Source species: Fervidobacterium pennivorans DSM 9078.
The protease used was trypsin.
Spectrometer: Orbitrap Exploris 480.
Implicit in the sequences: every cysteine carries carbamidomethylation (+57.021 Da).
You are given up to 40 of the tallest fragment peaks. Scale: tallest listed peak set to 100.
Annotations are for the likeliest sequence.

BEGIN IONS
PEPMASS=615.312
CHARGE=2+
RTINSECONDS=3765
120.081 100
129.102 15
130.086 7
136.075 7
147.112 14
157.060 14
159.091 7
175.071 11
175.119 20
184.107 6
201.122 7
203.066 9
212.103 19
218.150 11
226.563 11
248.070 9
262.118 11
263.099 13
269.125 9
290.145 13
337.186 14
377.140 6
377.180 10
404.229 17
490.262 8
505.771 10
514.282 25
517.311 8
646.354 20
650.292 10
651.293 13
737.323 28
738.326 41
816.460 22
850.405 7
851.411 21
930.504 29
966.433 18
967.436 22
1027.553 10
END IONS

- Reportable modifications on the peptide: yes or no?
  Modifications to report: none.

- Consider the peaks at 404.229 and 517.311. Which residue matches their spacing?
  The interval measures 113.082 and matches leucine or isoleucine (L/I), residue mass 113.084.

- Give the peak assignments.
  y1-18	129.102
y1-17	130.086
y1	147.112
immonium W	159.091
a2	175.071
y2-17	201.122
b2	203.066
y2	218.150
PNG internal	269.125
y3	404.229
y9-17^2	505.771
y9^2	514.282
y4	517.311
y5	646.354
y7	816.460
y8	930.504
y9	1027.553

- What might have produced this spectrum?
  1. SDPNGIEIWAK, 0.99

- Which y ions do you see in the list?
  y1, y2, y3, y4, y5, y7, y8 and y9.

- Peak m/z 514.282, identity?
  The ion y9^2 accounts for m/z 514.282: the last 9 residues (PNGIEIWAK), charge 2+.

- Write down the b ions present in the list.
  b2.

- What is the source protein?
  Tetratricopeptide repeat protein (Ferpe_1288, H9UCX5), residues 267 to 277.